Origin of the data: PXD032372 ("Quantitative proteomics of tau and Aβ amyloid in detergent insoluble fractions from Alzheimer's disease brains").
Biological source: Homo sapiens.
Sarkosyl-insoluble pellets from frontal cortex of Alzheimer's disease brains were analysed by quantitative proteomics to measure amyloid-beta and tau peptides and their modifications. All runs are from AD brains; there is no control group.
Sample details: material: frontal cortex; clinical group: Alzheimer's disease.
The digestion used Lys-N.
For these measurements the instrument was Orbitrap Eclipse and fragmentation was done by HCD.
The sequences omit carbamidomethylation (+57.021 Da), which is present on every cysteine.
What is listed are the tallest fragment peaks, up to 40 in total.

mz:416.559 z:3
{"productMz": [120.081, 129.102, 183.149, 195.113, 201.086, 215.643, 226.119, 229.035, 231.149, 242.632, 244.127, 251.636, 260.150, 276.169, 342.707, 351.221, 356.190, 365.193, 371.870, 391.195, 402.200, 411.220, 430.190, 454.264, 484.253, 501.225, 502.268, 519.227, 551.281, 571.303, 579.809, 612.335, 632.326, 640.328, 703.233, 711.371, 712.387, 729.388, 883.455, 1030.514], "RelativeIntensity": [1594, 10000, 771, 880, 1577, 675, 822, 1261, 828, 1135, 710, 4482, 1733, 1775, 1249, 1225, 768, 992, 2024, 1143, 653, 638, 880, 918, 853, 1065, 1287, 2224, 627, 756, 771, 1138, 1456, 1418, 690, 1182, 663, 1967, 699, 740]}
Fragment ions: immonium F 120.081; y2-H2O 201.086; b4-NH3(2+) 251.636; b4(2+) 260.150; b2 276.169; y7-H2O(2+) 356.190; y7(2+) 365.193; internal FKD 391.195; internal KDGE 430.190; internal KDPL 454.264; y5-H2O 501.225; b4-NH3 502.268; y10-H2O(2+) 551.281; b10-NH3(2+) 571.303; b10(2+) 579.809; y6 632.326; internal PLKDGE 640.328; y7-H2O 711.371; y7 729.388
Best hit: KFKDPLKDGEA (highly likely, 90%)
Theoretical neutral mass: 1246.6558 Da; Bonds covered: 4 of 10; Protein: V-type proton ATPase catalytic subunit A (ATP6V1A, P38606); Location: 585-595